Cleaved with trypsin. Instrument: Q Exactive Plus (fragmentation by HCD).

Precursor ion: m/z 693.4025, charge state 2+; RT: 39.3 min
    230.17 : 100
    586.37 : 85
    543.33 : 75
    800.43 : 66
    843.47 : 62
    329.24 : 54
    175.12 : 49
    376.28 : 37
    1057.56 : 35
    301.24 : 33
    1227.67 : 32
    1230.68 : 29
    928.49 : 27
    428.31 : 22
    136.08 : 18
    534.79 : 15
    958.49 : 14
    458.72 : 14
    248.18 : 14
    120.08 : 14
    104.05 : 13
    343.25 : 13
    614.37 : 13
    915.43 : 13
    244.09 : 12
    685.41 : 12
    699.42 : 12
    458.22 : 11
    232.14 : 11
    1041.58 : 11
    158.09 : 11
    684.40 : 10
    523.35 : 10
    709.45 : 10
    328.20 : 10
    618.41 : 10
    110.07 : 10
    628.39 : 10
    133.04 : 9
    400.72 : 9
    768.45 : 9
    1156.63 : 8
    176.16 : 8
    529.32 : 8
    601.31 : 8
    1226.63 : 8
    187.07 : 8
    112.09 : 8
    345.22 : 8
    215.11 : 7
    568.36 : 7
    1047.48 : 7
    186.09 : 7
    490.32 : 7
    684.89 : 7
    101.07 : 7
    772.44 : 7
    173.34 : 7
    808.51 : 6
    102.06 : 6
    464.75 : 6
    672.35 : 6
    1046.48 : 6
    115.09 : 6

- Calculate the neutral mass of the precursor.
  In daltons, 1384.790, from (m/z − 1.00728) × 2.

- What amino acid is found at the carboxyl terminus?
  Arginine, symbol R.

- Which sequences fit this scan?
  {"[TMT6plex]-VVDAADQILGR": "secure"}

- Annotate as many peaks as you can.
  101.07 -> imm. Q, 112.09 -> imm. R-NH3, 158.09 -> y1-NH3, 175.12 -> y1, 187.07 -> DA internal, 215.11 -> y2-NH3, 230.17 -> tag ion, 232.14 -> y2, 244.09 -> DQ internal, 301.24 -> a1, 328.20 -> y3-NH3, 329.24 -> b1, 345.22 -> y3, 428.31 -> b2, 543.33 -> b3, 586.37 -> y5, 614.37 -> b4, 684.40 -> precursor-H2O++, 684.89 -> precursor-NH3++, 685.41 -> b5, 772.44 -> y7, 800.43 -> b6, 843.47 -> y8, 928.49 -> b7, 958.49 -> y9, 1041.58 -> b8, 1057.56 -> y10

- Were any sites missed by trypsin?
  No missed cleavages.

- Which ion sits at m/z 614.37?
  m/z 614.37 represents b4, namely the first 4 residues (VVDA), charge 1+.

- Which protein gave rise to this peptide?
  Large ribosomal subunit protein uL13 (rplM, A0A6P1ZMX9), residues 17 to 27.